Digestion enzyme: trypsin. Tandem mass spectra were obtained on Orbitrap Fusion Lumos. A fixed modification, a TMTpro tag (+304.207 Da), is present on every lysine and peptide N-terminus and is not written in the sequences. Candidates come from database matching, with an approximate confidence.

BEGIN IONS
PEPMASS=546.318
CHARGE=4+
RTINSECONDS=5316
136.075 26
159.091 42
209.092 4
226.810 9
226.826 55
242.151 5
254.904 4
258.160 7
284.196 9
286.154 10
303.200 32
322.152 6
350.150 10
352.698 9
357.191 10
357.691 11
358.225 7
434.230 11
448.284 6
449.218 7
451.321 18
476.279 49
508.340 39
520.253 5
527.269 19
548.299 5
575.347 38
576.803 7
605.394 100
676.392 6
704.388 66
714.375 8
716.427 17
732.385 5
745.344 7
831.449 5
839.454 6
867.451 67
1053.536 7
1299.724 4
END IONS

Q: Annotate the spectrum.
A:
| m/z | ion |
|---|---|
| 605.39 | y_3 |
| 867.45 | b_5 |
| 704.39 | b_4 |
| 476.28 | b_2 |
| 159.09 | imm. W |
| 508.34 | y_2 |
| 575.35 | b_3 |
| 303.20 | y_3^2 |
| 136.08 | imm. Y |
| 451.32 | y_1 |
| 716.43 | y_4-NH3 |
| 350.15 | internal-YW |
| 357.19 | internal-WVA |
| 286.15 | internal-WV |
| 284.20 | internal-VAL |
| 1053.54 | b_6 |
| 258.16 | internal-WV-CO |
| 449.22 | internal-YWV |
| 322.15 | internal-YW-CO |
| 676.39 | a_4 |
| 448.28 | a_2 |
| 839.45 | a_5 |
| 520.25 | internal-YWVA |
| 242.15 | internal-IQ |

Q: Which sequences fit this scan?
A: GNVEYWVALIQPGK
Assignment confidence: firm, 99%
Could also be: none in contention

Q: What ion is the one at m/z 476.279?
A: What appears at m/z 476.279 is b_2, namely the first 2 residues (GN), charge 1+.